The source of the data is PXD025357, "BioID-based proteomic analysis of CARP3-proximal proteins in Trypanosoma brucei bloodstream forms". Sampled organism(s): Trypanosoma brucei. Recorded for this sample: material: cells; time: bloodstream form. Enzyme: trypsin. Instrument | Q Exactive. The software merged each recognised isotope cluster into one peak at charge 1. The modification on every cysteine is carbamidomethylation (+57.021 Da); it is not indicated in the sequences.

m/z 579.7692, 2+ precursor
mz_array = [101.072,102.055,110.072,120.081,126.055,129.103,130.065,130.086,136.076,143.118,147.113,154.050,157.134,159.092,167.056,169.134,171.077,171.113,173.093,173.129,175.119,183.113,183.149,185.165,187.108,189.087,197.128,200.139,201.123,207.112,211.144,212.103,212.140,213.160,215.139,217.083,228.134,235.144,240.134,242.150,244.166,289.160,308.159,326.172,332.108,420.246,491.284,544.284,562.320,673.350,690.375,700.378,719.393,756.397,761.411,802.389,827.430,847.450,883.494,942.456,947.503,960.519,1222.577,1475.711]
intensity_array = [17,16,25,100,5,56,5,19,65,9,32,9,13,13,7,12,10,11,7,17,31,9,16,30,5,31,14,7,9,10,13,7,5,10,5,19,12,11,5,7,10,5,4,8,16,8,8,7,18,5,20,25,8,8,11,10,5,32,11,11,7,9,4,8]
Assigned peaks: imm(E) 102.055, imm(F) 120.081, y1-H2O 129.103, y1-NH3 130.086, imm(Y) 136.076, y1 147.113, a2 189.087, b2 217.083, b3 332.108, y6 756.397, y7 827.430, y8 942.456
Proposed sequence: SEDAYFDALK (90%)
Mods: none; Precursor error: -0.2 ppm; Explained intensity: 39%; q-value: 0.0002; Source protein: Uncharacterized protein (Tb03.25B21.124, Q57XJ6)